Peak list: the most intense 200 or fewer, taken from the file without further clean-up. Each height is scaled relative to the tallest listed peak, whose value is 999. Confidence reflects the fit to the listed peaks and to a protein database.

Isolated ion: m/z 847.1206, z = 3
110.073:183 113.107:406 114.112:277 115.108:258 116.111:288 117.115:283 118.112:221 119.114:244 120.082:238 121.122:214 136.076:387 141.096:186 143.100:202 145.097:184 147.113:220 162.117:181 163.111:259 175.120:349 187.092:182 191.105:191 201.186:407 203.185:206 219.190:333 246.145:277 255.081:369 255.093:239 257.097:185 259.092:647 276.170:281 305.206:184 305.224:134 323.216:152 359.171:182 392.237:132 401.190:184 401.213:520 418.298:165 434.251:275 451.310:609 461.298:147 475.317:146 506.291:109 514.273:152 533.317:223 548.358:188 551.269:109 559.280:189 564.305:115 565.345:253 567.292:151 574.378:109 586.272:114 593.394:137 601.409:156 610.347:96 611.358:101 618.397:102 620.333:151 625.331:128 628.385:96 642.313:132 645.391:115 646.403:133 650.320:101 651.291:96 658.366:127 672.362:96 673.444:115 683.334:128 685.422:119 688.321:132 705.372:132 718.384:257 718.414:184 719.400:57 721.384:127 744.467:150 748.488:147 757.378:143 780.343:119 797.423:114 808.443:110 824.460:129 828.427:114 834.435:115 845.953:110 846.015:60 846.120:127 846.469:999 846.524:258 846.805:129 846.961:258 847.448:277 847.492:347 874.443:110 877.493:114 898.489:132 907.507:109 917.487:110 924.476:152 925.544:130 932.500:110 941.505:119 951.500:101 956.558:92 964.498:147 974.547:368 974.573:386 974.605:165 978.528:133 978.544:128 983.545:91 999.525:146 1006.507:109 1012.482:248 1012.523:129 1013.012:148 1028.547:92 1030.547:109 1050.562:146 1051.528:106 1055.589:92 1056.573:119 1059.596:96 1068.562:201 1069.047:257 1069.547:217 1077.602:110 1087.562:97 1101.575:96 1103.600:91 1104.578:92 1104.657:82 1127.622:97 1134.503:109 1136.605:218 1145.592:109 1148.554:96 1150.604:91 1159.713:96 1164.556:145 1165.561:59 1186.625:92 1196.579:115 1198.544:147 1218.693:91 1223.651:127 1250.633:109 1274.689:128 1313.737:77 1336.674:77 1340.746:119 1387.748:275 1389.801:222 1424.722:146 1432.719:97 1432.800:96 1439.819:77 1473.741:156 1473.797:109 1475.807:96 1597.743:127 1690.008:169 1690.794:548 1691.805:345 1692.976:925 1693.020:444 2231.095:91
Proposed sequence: (+304.21)-AVVVFDDPAPPPPLGSLSEATR 90%
Modified residues: an iTRAQ 8-plex tag on the N-terminus
Elemental formula: C108[13C]7H183N28[15N]O35
Theoretical neutral mass: 2538.3637 Da
Precursor mass error: -9.3 ppm
Intensity explained: 12%
Bond coverage: 8 of 21
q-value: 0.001
Source protein: Nuclear matrix constituent protein 1-like protein (Ahy_B05g076570, A0A444Z3J9)
Fragment ions:
113.107,reporter ion
114.112,reporter ion
115.108,reporter ion
116.111,reporter ion
117.115,reporter ion
118.112,reporter ion
119.114,reporter ion
121.122,reporter ion
175.120,y1
276.170,y2
475.317,b2
564.305,y11++
574.378,b3
673.444,b4
1012.523,y10-H2O
1030.547,y10
1050.562,b7
1127.622,y11

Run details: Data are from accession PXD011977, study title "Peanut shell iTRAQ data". Species: Arachis hypogaea. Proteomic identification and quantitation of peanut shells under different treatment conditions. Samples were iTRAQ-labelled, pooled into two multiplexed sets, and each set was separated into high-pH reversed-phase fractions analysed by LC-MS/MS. Sample conditions: run type: fraction series; material: shell; extract: high-pH reversed-phase peptide fraction; itraq channels: mixed treatment conditions. Digestion enzyme: trypsin. Instrument | TripleTOF 5600.